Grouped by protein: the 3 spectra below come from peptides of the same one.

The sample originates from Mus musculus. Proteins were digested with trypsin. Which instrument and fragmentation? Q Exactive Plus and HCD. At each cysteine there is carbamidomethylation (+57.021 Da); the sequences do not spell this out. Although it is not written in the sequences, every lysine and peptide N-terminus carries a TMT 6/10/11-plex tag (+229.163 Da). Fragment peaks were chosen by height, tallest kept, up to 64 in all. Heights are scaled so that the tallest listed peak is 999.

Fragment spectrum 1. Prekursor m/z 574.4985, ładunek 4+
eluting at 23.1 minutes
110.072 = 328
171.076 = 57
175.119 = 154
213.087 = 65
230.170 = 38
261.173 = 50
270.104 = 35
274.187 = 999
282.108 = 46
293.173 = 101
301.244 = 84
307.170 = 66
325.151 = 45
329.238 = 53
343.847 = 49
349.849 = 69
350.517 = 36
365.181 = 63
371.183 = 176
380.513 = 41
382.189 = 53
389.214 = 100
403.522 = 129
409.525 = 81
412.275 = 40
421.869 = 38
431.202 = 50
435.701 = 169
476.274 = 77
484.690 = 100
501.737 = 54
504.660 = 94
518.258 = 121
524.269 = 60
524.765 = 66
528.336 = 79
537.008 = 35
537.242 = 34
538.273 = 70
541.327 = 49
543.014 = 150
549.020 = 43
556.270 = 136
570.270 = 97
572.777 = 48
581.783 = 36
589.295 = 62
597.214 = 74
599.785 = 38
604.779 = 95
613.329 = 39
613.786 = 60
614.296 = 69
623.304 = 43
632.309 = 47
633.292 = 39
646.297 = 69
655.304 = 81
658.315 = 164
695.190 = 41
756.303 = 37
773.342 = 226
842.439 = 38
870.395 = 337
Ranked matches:
* VM[Oxidation]HTQCHSTPDS[Phospho]AEDVR (prob. 0.99)
Marked peaks:
110.072 H immonium
175.119 y1
213.087 int. PD
230.170 tag ion
274.187 y2
301.244 a1
307.170 b3++
329.238 b1
380.513 b7+++
389.214 y3
409.525 b8+++
412.275 b2-CH4SO
435.701 y8-H3PO4++
476.274 b2
484.690 y8++
501.737 b6++
518.258 y4
570.270 b7++
589.295 y5
604.779 b8-H2O++
613.329 b3
613.786 b8++
655.304 b9-H2O++
658.315 y6-H3PO4
695.190 int. PDS[Phospho]AED
773.342 y7-H3PO4
842.439 b5
870.395 y8-H3PO4

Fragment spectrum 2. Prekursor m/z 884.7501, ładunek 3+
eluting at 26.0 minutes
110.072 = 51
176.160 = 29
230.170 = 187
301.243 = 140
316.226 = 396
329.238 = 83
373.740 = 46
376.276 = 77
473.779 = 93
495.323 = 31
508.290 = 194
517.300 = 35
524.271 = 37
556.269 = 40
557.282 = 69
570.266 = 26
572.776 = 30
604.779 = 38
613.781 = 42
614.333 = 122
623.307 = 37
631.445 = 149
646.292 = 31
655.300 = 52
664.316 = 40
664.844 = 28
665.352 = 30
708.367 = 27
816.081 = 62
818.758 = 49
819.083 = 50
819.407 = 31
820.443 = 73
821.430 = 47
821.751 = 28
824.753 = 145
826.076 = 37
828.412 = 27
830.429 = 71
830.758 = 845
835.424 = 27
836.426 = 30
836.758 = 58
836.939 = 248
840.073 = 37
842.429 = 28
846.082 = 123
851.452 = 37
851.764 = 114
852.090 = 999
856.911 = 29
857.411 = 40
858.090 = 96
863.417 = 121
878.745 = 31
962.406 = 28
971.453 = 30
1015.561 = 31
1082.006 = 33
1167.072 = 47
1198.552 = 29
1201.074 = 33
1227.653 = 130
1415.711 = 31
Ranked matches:
* VM[Oxidation]HTQCHSTPDS[Phospho]AEDVRK (prob. 0.99)
Marked peaks:
110.072 H immonium
230.170 tag ion
301.243 a1
316.226 y3++
329.238 b1
373.740 y4++
376.276 y1
473.779 y6++
508.290 y7-H3PO4++
557.282 y7++
570.266 b7++
604.779 b8-H2O++
613.781 b8++
614.333 y9-H3PO4++
631.445 y3
655.300 b9-H2O++
664.316 b9++
708.367 y11-H3PO4++
842.429 b5
852.090 prec-H3PO4+++
856.911 y13-H3PO4++
857.411 y13-H3PO4++ iso1
863.417 prec-CH4SO+++
878.745 prec-H2O+++
962.406 b15-H3PO4++
1015.561 y7-H3PO4
1227.653 y9-H3PO4

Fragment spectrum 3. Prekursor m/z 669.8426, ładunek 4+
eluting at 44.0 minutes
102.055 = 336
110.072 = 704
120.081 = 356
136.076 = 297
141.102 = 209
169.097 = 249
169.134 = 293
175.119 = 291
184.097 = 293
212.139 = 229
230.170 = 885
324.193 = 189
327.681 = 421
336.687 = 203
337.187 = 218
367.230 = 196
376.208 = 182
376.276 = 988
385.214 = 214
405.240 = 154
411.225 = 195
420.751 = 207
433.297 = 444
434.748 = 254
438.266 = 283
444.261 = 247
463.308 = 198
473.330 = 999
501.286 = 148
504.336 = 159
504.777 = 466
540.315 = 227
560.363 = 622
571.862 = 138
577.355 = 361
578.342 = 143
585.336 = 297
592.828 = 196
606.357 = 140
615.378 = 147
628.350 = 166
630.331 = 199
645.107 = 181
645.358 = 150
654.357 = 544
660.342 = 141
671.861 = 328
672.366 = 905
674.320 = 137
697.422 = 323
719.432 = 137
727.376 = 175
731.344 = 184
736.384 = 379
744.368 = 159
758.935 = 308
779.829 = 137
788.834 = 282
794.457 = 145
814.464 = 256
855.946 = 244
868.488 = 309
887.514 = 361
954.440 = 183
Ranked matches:
* HAFSPVAS[Phospho]VESASGETLHSPK (prob. 0.99)
Marked peaks:
102.055 E immonium
110.072 H immonium
120.081 F immonium
230.170 tag ion
327.681 b4-H2O++
336.687 b4++
367.230 b1
376.208 b5-H2O++
376.276 y1
385.214 b5++
434.748 b6++
438.266 b2
473.330 y2
504.777 b8-H3PO4++
560.363 y3
585.336 b3
592.828 y9++
628.350 y10++
654.357 b4-H2O
671.861 y11++
672.366 b4
697.422 y4
727.376 y12-H2O++
736.384 y12++
855.946 y15-H3PO4++
868.488 b6

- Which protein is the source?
  Alpha-2-HS-glycoprotein (Ahsg, P29699).

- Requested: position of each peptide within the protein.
  VMHTQCHSTPDSAEDVR (127-143), VMHTQCHSTPDSAEDVRK (127-144), HAFSPVASVESASGETLHSPK (302-322).

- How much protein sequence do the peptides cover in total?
  39 of the 345 residues, or 11%.